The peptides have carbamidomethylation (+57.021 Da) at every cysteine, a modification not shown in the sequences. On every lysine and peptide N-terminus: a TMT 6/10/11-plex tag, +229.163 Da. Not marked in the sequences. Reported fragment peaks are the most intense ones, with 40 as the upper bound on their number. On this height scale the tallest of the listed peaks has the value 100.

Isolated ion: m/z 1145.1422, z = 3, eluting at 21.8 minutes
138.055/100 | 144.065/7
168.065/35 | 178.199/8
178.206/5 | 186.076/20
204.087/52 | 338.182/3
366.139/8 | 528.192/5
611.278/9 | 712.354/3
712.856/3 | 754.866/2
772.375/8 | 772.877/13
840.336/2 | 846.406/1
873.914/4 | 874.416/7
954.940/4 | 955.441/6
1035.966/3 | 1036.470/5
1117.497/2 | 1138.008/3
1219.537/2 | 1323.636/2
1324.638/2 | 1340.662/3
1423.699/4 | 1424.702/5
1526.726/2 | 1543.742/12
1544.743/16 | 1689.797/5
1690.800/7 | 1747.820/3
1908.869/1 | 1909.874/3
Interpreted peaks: 138.06 HexNAc fragment, 204.09 HexNAc, 168.07 HexNAc-2H2O, 186.08 HexNAc-H2O, 1544.74 Y1 13C, 772.88 Y1(2+) 13C, 1543.74 Y1, 611.28 y5, 366.14 HexHexNAc, 772.38 Y1(2+), 144.07 HexNAc fragment, 1690.80 Y1+Fuc 13C, 874.42 Y2(2+) 13C, 955.44 Y3(2+) 13C, 528.19 Hex2HexNAc, 1689.80 Y1+Fuc, 1036.47 Y4(2+) 13C, 873.91 Y2(2+), 954.94 Y3(2+), 338.18 y2, 1909.87 Y3 13C, 1035.97 Y4(2+), 1340.66 Y0, 840.34 y7, 1908.87 Y3
Proposed sequence: ATVN[+2092.7452]DSGEYR [fairly high]
Modified residues: an N-glycan of composition HexNAc4Hex7Fuc1 on N4
Chemical formula: C133[13C]4H222N19[15N]O80
Calculated monoisotopic mass: 3432.4023 Da
Error: +0.7 ppm
Intensity explained: 88%
Bond coverage: 3 of 9

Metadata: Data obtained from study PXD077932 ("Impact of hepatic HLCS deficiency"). Organism: Mus musculus. Conditions of this sample: run type: fraction series; material: liver; genotype: Hlcs floxed; time: 24 h fasted; tmt mix: eGFP-injected control and iCre-injected Hlcs liver knockout; fraction: 17. The sample was digested using trypsin. How were the spectra acquired? On Orbitrap Fusion Lumos, using HCD.